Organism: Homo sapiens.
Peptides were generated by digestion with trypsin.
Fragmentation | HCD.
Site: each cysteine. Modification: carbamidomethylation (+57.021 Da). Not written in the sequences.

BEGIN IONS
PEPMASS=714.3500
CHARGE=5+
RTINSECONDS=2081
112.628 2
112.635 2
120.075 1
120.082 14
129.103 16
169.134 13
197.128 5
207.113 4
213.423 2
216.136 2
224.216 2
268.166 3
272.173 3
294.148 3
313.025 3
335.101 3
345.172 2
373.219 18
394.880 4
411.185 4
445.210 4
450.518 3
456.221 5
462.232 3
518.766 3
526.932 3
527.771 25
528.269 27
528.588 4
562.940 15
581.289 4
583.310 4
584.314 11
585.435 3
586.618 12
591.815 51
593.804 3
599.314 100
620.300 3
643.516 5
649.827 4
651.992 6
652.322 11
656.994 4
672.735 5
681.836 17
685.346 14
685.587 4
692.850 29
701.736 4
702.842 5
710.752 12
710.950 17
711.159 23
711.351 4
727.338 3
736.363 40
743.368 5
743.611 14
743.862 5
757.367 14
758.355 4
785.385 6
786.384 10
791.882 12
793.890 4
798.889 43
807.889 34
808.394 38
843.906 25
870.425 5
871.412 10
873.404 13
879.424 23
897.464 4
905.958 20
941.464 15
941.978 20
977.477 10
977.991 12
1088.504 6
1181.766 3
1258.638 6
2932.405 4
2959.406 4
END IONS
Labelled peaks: 120.082 -> F immonium, 169.134 -> internal-PV-CO, 197.128 -> internal-PV, 216.136 -> internal-SK, 268.166 -> internal-PVA, 272.173 -> y2, 373.219 -> y3, 394.880 -> y10+++, 445.210 -> b4, 456.221 -> internal-PSRD, 462.232 -> b12+++, 518.766 -> y9-H2O++, 527.771 -> y9++, 528.269 -> y9++ M+1, 562.940 -> y15+++, 583.310 -> y10-NH3++, 586.618 -> y16+++, 591.815 -> y10++, 593.804 -> b10++, 599.314 -> y5, 651.992 -> y18+++, 652.322 -> y18+++ M+1, 656.994 -> b18+++, 692.850 -> b12++, 710.752 -> parent-H2O^5, 710.950 -> parent-NH3^5, 736.363 -> y13++, 757.367 -> b13++, 791.882 -> y14-NH3++, 798.889 -> b14-H2O++, 807.889 -> b14++, 808.394 -> b14++ M+1, 843.906 -> y15++, 870.425 -> y16-H2O++, 879.424 -> y16++, 905.958 -> b16++, 941.464 -> b17++, 977.477 -> y18++
Interpretation: [Gln->pyro-Glu]-QVFSKEEARQPTETPVASQSSDKPSRDPETPR, 90%
Calculated mass: 3566.7237 Da
Precursor error: -2.8 ppm
Explained intensity: 69%
Cleavages seen: 14 of 31
Order not shown by the fragments: Q1-S4, K5-Q10, P11-T12, P15-V16, S20-D22, P24-D27, P28-E29, P31-R32